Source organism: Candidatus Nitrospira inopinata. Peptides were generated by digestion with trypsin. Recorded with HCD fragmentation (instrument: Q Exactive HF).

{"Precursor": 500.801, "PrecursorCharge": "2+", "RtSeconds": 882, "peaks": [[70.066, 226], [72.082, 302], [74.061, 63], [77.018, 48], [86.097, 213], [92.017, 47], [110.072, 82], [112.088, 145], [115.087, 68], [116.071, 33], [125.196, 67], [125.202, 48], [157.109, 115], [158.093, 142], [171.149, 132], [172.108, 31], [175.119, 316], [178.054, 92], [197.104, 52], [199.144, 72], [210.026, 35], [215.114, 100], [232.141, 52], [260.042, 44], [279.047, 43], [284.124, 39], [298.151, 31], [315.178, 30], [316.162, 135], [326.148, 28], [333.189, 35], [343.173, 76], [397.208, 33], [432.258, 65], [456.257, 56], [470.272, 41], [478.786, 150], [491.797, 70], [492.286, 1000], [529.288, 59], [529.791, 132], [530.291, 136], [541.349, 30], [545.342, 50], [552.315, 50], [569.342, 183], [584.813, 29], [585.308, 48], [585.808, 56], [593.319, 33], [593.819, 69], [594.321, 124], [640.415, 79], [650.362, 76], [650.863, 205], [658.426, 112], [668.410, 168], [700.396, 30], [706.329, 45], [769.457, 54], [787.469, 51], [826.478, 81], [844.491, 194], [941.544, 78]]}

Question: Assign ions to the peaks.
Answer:
imm V: 72.082
imm T: 74.061
imm L/I: 86.097
imm R-NH3: 112.088
y1-H2O: 157.109
y1-NH3: 158.093
y1: 175.119
b2-NH3: 197.104
y2-NH3: 215.114
y2: 232.141
a3: 315.178
y3-NH3: 316.162
b3-NH3: 326.148
y3: 333.189
b3: 343.173
y4: 432.258
b4: 456.257
precursor-H2O++: 491.797
precursor-NH3++: 492.286
a5: 541.349
y5: 545.342
b5-NH3: 552.315
b5: 569.342
y6-H2O: 640.415
y6: 658.426
b6: 668.410
b7: 769.457
y7: 787.469
b8: 826.478
y8: 844.491

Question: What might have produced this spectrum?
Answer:
  RGELIVTGR | secure, 99%